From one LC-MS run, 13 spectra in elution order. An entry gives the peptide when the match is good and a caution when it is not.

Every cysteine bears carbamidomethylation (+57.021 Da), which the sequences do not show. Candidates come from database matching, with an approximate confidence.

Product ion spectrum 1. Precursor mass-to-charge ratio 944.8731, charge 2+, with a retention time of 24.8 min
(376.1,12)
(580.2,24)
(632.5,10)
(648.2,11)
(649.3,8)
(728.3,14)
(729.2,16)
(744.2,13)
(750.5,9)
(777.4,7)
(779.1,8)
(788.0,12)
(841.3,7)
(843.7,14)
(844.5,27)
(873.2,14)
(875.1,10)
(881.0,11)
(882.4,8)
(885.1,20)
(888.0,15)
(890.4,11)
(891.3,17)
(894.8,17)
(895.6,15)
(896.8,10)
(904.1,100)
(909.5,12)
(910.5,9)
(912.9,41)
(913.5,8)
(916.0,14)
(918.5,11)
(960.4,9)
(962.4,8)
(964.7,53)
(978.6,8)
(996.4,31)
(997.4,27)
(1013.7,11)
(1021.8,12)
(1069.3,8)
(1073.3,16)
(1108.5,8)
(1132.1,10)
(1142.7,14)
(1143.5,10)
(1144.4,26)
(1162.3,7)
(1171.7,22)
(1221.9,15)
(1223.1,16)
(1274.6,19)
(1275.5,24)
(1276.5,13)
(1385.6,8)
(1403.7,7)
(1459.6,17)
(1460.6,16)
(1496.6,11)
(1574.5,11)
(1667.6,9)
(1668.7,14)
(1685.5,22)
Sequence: QGENGQMM(ox)SCTCLGN(deam)GK
Probability correct: 99%
Other contenders: none
Fragment ions:
* 376.1 = y4
* 649.3 = y6
* 728.3 = b7-NH3
* 750.5 = y7
* 779.1 = y14-H2O²⁺
* 788.0 = y14²⁺
* 881.0 = y16²⁺
* 962.4 = b9-NH3
* 997.4 = y9
* 1144.4 = y10
* 1275.5 = y11
* 1276.5 = y11 iso1
* 1385.6 = y12-H2O
* 1403.7 = y12
* 1460.6 = y13
* 1496.6 = b13-NH3
* 1574.5 = y14
* 1667.6 = b15-H2O
* 1668.7 = b15-NH3
* 1685.5 = b15

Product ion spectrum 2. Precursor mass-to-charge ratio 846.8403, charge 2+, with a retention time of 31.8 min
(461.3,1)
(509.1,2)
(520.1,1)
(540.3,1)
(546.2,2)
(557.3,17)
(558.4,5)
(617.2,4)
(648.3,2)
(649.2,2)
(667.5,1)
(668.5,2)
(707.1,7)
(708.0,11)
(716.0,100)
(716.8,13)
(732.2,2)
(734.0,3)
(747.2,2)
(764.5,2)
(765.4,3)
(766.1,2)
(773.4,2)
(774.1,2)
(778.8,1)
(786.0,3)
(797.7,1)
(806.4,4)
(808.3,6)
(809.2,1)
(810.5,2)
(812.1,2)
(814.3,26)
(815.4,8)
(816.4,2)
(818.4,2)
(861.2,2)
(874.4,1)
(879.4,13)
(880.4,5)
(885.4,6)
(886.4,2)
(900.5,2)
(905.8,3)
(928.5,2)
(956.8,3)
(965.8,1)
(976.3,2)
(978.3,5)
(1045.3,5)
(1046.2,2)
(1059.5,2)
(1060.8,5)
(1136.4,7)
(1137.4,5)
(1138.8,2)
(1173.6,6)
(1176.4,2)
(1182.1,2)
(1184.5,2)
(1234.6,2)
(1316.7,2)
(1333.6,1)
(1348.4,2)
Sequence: FDPCQCAPCPNNGR
Probability correct: 99%
Other contenders: none
Fragment ions:
* 557.3 = y5
* 558.4 = y5 iso1
* 648.3 = b5
* 716.0 = y12²⁺
* 808.3 = b6
* 809.2 = b6 iso1
* 814.3 = y7
* 815.4 = y7 iso1
* 879.4 = b7
* 880.4 = b7 iso1
* 885.4 = y8
* 886.4 = y8 iso1
* 1136.4 = b9
* 1137.4 = b9 iso1
* 1173.6 = y10

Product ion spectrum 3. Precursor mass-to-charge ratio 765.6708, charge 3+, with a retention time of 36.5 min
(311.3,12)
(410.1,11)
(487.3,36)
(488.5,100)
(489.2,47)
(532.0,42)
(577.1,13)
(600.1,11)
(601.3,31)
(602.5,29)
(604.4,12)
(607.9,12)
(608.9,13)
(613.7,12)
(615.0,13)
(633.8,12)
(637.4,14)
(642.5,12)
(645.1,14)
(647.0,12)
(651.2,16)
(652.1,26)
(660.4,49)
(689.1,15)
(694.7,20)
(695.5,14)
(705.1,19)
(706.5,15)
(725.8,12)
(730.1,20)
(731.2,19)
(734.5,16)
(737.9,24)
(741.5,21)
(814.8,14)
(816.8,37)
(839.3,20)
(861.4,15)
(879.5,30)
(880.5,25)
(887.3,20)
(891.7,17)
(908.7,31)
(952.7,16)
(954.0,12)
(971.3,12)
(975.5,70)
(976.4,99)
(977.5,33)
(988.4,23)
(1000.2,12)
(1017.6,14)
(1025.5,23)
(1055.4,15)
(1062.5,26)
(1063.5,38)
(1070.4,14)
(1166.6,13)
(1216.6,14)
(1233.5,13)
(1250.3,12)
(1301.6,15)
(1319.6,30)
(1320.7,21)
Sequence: FNKN(deam)NEGTYYSPN(deam)YNPQSR
Probability correct: 20%
Other contenders: FNKNN(deam)EGTYYSPN(deam)YNPQSR - 15%; FN(deam)KNNEGTYYSPN(deam)YNPQSR - 15%; FNKN(deam)NEGTYYSPNYN(deam)PQSR - 15%; anything else - 35%
The peaks do not settle the modification site.
Fragment ions under the best match:
* 487.3 = y4
* 532.0 = y9²⁺
* 601.3 = y5
* 607.9 = b10-H2O²⁺
* 613.7 = y10²⁺
* 660.4 = b11²⁺
* 695.5 = y11²⁺
* 861.4 = y7-H2O
* 879.5 = y7
* 976.4 = y8
* 977.5 = y8 iso1
* 1017.6 = b17²⁺ or y17²⁺
* 1063.5 = y9
* 1301.6 = b11-H2O
* 1319.6 = b11
* 1320.7 = b11 iso1

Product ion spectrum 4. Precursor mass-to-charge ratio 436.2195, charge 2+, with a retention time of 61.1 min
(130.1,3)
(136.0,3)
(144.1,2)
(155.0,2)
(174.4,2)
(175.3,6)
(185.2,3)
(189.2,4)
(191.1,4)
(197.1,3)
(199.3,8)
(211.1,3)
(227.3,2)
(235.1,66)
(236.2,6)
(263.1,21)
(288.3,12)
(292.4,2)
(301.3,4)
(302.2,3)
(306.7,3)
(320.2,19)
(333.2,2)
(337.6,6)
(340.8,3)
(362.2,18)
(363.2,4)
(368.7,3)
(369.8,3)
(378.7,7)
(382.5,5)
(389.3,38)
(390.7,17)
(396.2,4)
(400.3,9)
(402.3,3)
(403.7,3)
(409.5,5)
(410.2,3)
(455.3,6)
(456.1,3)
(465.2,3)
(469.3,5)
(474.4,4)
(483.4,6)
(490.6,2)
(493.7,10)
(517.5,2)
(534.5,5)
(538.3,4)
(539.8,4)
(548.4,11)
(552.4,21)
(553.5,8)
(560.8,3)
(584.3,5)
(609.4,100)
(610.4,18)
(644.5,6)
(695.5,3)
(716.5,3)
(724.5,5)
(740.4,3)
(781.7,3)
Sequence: N(deam)FGYTLR
Probability correct: 99%
Other contenders: none
Fragment ions:
* 136.0 = immonium Y
* 175.3 = y1
* 235.1 = a2
* 263.1 = b2
* 288.3 = y2
* 320.2 = b3
* 389.3 = y3
* 465.2 = b4-H2O
* 483.4 = b4
* 552.4 = y4
* 553.5 = y4 iso1
* 584.3 = b5
* 609.4 = y5
* 610.4 = y5 iso1

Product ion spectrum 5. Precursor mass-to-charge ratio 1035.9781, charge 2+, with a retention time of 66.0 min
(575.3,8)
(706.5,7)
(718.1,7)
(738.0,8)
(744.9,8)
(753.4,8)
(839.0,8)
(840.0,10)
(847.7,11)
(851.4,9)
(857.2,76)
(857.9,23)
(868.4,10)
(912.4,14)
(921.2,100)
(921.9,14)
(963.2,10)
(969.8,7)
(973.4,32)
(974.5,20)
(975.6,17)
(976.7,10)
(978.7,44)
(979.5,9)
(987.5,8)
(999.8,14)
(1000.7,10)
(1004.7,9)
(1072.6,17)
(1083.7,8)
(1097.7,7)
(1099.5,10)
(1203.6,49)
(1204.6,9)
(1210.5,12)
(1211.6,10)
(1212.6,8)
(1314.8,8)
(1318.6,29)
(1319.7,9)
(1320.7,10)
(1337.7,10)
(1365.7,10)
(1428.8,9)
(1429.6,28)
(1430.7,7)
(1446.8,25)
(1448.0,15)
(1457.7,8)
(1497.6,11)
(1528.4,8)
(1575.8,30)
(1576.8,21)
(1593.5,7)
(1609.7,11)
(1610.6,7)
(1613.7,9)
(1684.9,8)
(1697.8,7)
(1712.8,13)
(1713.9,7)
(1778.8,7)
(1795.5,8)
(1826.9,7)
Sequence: DDKHEQDMVN(-nh3)GIMLSVEK
Probability correct: 60%
Other contenders: anything else - 40%
Fragment ions:
* 575.3 = y5
* 706.5 = y6
* 753.4 = b6
* 851.4 = b7-NH3
* 857.2 = y15²⁺
* 868.4 = b7
* 921.2 = y16²⁺
* 963.2 = b17²⁺
* 973.4 = y9
* 974.5 = y9 iso1
* 978.7 = y17²⁺
* 1072.6 = y10
* 1203.6 = y11
* 1204.6 = y11 iso1
* 1318.6 = y12
* 1319.7 = y12 iso1
* 1365.7 = b12
* 1429.6 = y13-NH3
* 1430.7 = y13-NH3 iso1
* 1446.8 = y13
* 1575.8 = y14
* 1576.8 = y14 iso1
* 1609.7 = b14
* 1610.6 = b14 iso1
* 1712.8 = y15
* 1713.9 = y15 iso1
* 1778.8 = b16-NH3

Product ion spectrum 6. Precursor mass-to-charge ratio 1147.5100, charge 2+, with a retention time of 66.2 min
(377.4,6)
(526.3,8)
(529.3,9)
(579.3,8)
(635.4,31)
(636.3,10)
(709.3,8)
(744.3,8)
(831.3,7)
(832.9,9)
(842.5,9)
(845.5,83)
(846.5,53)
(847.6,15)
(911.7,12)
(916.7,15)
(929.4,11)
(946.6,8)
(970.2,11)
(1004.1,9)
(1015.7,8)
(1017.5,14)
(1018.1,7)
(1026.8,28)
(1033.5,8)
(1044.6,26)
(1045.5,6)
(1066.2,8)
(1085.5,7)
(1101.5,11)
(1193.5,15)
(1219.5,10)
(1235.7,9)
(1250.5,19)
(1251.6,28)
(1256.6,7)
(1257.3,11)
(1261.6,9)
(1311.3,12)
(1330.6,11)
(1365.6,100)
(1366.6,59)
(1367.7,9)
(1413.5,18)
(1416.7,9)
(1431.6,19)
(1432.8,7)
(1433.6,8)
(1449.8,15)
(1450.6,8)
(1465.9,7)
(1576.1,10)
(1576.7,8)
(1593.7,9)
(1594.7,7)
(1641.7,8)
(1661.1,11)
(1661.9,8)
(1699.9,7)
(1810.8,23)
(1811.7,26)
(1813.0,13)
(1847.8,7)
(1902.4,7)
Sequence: LELQGCEVN(deam)GCSTPLGMENGK
Probability correct: 99%
Other contenders: none
Fragment ions:
* 635.4 = y6
* 636.3 = y6 iso1
* 845.5 = y8
* 846.5 = y8 iso1
* 911.7 = b8-H2O
* 929.4 = b8
* 946.6 = y9
* 970.2 = y18²⁺
* 1015.7 = y10-H2O
* 1026.8 = y19²⁺
* 1033.5 = y10
* 1044.6 = b9
* 1045.5 = b9 iso1
* 1101.5 = b10
* 1193.5 = y11
* 1250.5 = y12
* 1261.6 = b11
* 1330.6 = b12-H2O
* 1365.6 = y13
* 1366.6 = y13 iso1
* 1431.6 = b13-H2O
* 1449.8 = b13
* 1576.7 = y15-NH3
* 1593.7 = y15
* 1594.7 = y15 iso1
* 1641.7 = b15-H2O
* 1699.9 = b16-NH3
* 1810.8 = y17
* 1811.7 = y17 iso1
* 1847.8 = b17

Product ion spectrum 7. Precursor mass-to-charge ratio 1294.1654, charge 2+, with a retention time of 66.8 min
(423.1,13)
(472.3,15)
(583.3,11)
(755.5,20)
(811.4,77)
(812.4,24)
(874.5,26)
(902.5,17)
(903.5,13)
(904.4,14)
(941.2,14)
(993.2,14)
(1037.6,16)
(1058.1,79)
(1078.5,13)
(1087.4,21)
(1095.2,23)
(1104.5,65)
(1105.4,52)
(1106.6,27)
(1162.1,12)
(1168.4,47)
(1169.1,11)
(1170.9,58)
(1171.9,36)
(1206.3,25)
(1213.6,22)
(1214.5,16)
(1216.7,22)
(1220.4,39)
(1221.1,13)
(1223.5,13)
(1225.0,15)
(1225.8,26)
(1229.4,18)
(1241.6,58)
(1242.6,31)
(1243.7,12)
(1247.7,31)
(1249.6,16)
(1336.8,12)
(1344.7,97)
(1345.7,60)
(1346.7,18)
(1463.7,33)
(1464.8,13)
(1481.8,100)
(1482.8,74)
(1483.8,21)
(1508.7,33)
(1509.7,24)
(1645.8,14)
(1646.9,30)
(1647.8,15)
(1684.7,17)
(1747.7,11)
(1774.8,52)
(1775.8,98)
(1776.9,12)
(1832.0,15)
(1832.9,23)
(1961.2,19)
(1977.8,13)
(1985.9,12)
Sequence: HLYVLEFSDHPGIHEPLEPEVK picked at isotope +2
Probability correct: 99%
Other contenders: none
Fragment ions:
* 472.3 = y4
* 583.3 = y5-H2O
* 755.5 = b6
* 811.4 = y7
* 812.4 = y7 iso1
* 874.5 = a7
* 902.5 = b7
* 993.2 = b17²⁺
* 1104.5 = b9
* 1105.4 = b9 iso1
* 1168.4 = y20²⁺
* 1213.6 = a10
* 1220.4 = b21²⁺
* 1223.5 = b10-H2O
* 1241.6 = b10
* 1242.6 = b10 iso1
* 1247.7 = y11
* 1344.7 = y12
* 1345.7 = y12 iso1
* 1481.8 = y13
* 1482.8 = y13 iso1
* 1508.7 = b13
* 1509.7 = b13 iso1
* 1645.8 = b14
* 1774.8 = b15

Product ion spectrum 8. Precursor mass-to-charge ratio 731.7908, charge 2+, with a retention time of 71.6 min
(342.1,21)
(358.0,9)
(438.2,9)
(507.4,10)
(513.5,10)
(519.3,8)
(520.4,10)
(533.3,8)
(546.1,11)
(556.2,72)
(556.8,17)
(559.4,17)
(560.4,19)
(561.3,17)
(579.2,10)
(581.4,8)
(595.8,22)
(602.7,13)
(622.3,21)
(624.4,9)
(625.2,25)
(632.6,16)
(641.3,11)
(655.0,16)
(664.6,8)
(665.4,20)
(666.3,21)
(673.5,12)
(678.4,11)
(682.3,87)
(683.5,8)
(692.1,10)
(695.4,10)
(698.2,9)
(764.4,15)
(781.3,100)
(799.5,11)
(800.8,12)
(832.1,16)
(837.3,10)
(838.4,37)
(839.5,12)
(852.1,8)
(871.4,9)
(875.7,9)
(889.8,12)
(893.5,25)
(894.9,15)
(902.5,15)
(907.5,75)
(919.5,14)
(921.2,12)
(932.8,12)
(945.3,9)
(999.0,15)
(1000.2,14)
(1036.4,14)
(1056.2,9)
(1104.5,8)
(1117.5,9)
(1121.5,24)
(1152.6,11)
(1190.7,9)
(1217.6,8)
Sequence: NPDNDPQGPWCY
Probability correct: 75%
Other contenders: anything else - 25%
Fragment ions:
* 342.1 = y2
* 556.2 = b5
* 625.2 = y4
* 682.3 = y5
* 683.5 = y5 iso1
* 781.3 = b7
* 838.4 = b8
* 839.5 = b8 iso1
* 907.5 = y7
* 1104.5 = b10-NH3
* 1121.5 = b10

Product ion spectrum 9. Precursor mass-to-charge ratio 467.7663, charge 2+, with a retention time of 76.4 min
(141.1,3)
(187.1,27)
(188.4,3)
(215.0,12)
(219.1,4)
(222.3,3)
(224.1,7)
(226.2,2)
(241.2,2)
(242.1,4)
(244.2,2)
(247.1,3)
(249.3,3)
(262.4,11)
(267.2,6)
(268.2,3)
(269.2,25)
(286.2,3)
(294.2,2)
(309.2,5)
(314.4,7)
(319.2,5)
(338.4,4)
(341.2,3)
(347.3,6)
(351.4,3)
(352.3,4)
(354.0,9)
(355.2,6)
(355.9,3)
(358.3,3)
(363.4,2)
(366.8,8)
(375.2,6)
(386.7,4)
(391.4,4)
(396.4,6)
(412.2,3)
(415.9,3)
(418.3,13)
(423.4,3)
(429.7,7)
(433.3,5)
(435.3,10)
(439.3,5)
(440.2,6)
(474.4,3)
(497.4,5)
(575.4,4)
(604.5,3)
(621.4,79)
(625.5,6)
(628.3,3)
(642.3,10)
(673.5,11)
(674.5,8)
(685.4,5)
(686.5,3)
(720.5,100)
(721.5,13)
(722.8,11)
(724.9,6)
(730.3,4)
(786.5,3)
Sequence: N(deam)VVFVIDK
Probability correct: 98%
Other contenders: none
Fragment ions:
* 187.1 = a2
* 215.0 = b2
* 244.2 = y2-H2O
* 262.4 = y2
* 286.2 = a3
* 314.4 = b3
* 358.3 = y3-NH3
* 375.2 = y3
* 474.4 = y4
* 621.4 = y5
* 673.5 = b6
* 720.5 = y6
* 721.5 = y6 iso1

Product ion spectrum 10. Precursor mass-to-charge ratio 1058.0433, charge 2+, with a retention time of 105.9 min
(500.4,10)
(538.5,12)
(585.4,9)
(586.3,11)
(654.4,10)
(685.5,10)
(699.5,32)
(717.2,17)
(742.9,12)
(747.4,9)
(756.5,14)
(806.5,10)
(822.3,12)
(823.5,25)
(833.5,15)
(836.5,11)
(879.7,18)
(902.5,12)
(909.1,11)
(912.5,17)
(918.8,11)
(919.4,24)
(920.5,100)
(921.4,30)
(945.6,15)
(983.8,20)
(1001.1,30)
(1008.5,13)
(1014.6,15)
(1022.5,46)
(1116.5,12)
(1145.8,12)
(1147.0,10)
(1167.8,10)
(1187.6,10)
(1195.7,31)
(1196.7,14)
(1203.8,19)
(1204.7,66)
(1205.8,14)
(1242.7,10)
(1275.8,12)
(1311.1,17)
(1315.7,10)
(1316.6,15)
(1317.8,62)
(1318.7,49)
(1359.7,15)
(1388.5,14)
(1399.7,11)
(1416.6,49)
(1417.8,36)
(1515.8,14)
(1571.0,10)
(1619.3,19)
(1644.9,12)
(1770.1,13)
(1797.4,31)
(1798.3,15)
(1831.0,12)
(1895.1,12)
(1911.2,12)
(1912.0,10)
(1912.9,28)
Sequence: DLEIEVVLFHPNYNIN(deam)GK
Probability correct: 70%
Other contenders: DLEIEVVLFHPN(deam)YNINGK - 10%; DLEIEVVLFHPNYN(deam)INGK - 10%
The peaks do not settle the modification site.
Fragment ions under the best match:
* 699.5 = b6
* 806.5 = y7-NH3
* 823.5 = y7
* 879.7 = y15²⁺
* 902.5 = y8-H2O
* 920.5 = y8
* 921.4 = y8 iso1
* 1187.6 = y10-NH3
* 1195.7 = b10
* 1196.7 = b10 iso1
* 1204.7 = y10
* 1205.8 = y10 iso1
* 1317.8 = y11
* 1318.7 = y11 iso1
* 1416.6 = y12
* 1417.8 = y12 iso1
* 1515.8 = y13
* 1644.9 = y14
* 1895.1 = b16-NH3

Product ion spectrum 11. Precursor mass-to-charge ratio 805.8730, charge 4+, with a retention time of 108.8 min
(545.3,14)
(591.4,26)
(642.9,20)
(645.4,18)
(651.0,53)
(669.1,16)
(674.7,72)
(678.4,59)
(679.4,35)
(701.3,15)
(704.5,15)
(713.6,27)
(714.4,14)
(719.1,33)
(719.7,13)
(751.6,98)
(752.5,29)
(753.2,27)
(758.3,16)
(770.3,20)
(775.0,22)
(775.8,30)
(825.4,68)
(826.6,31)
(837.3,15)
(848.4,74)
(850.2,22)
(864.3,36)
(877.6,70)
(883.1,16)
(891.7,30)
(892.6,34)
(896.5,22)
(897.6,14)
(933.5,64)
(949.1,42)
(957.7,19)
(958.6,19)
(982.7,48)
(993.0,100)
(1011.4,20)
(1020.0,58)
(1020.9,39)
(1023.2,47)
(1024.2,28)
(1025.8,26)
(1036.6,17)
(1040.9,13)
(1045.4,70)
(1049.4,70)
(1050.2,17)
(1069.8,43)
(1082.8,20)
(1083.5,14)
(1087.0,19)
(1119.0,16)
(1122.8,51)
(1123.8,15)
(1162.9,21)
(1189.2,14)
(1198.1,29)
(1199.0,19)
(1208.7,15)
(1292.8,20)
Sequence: DGWHSWPIAHQWPQGPSAVDAAFSWEEK picked at isotope +1
Probability correct: 80%
Other contenders: anything else - 20%
Fragment ions:
* 591.4 = y4 or y10²⁺
* 678.4 = y5
* 713.6 = b19³⁺
* 719.1 = y13²⁺
* 751.6 = b12²⁺
* 825.4 = y6
* 848.4 = b23³⁺ or b7-H2O
* 864.3 = b14²⁺
* 892.6 = b15²⁺
* 896.5 = y7
* 897.6 = y7 iso1
* 1020.0 = b18²⁺
* 1069.8 = b19²⁺
* 1162.9 = b21²⁺
* 1189.2 = b22-H2O²⁺
* 1198.1 = b22²⁺

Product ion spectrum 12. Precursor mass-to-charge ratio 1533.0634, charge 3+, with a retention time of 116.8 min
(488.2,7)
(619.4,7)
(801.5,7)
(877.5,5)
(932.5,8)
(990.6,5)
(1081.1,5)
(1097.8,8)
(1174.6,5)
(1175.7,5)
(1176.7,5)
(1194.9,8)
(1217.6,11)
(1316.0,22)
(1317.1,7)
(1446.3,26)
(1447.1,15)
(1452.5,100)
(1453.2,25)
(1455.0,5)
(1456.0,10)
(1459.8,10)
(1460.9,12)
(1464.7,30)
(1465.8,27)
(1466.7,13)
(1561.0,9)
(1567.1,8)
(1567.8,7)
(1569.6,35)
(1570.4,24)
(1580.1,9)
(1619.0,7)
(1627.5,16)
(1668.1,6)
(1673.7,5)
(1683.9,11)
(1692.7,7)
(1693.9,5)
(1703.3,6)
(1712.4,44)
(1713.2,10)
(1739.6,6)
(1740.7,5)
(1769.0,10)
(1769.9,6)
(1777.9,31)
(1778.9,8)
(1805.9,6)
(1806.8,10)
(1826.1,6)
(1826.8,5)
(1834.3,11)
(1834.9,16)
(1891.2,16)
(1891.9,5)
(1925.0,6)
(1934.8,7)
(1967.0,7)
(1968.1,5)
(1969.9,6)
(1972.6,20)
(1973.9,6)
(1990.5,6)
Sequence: LEPGKEYLIMGLDGATYDLEGHPQ(deam)YLLDSNSWIEEMPSER
Probability correct: 45%
Other contenders: LEPGKEYLIMGLDGATYDLEGHPQYLLDSN(deam)SWIEEMPSER - 15%; anything else - 40%
The peaks do not settle the modification site.
Fragment ions under the best match:
* 488.2 = y4
* 619.4 = y5
* 877.5 = y7
* 990.6 = y8
* 1174.6 = b10
* 1194.9 = y20²⁺
* 1316.0 = y22²⁺
* 1446.3 = y24-H2O²⁺ or y38-H2O³⁺
* 1452.5 = y38³⁺
* 1453.2 = b26²⁺
* 1459.8 = b13
* 1464.7 = y12
* 1465.8 = y12 iso1
* 1561.0 = y27-H2O²⁺ or y27-NH3²⁺
* 1567.1 = b28²⁺
* 1569.6 = y27²⁺
* 1627.5 = y28²⁺
* 1668.1 = b30²⁺
* 1683.9 = y29²⁺
* 1692.7 = y14
* 1712.4 = y30²⁺
* 1769.0 = y31-H2O²⁺
* 1777.9 = y31²⁺
* 1805.9 = y15
* 1834.3 = y32²⁺
* 1891.2 = y33²⁺
* 1967.0 = b18
* 1968.1 = b18 iso1
* 1972.6 = y34²⁺

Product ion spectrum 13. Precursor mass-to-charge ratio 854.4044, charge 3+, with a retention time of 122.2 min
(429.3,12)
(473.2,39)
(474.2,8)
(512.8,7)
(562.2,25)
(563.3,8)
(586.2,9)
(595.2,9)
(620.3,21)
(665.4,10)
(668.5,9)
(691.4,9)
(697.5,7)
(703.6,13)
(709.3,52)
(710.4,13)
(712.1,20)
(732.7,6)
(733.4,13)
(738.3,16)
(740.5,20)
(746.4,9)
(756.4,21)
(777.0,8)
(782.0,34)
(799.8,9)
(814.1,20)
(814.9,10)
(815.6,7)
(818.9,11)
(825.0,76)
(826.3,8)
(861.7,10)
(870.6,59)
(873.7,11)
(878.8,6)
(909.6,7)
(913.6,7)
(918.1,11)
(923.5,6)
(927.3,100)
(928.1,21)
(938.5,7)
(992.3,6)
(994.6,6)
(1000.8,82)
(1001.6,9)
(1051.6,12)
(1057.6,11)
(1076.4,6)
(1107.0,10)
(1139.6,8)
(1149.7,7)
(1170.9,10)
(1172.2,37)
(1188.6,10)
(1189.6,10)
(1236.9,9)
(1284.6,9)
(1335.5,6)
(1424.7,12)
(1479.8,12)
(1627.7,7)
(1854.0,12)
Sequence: N(deam)SLLGMEGANSIFSGFLLFPDMEA
Probability correct: 75%
Other contenders: NSLLGMEGAN(deam)SIFSGFLLFPDMEA - 10%; anything else - 15%
The peaks do not settle the modification site.
Fragment ions under the best match:
* 429.3 = b4
* 562.2 = y5
* 563.3 = y5 iso1
* 595.2 = b12²⁺
* 668.5 = b13²⁺
* 691.4 = y6-H2O
* 709.3 = y6
* 710.4 = y6 iso1
* 712.1 = b14²⁺
* 740.5 = b15²⁺
* 746.4 = b7
* 814.1 = b16²⁺
* 861.7 = b17-H2O²⁺
* 870.6 = b17²⁺
* 918.1 = b18-H2O²⁺
* 927.3 = b18²⁺
* 1000.8 = b19²⁺
* 1057.6 = b11-H2O
* 1107.0 = b21²⁺
* 1139.6 = y10
* 1172.2 = b22²⁺
* 1188.6 = b12
* 1236.9 = b23²⁺
* 1335.5 = b13
* 1479.8 = b15

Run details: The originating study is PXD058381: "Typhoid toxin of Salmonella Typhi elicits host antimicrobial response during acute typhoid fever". Species: Homo sapiens. Conditions of this sample: material: blood plasma, immunodepleted of 14 abundant proteins. Enzyme used for proteolysis: trypsin. MS/MS on LTQ Orbitrap Elite, fragmentation by CID. Fragment tolerance: 0.5 m/z.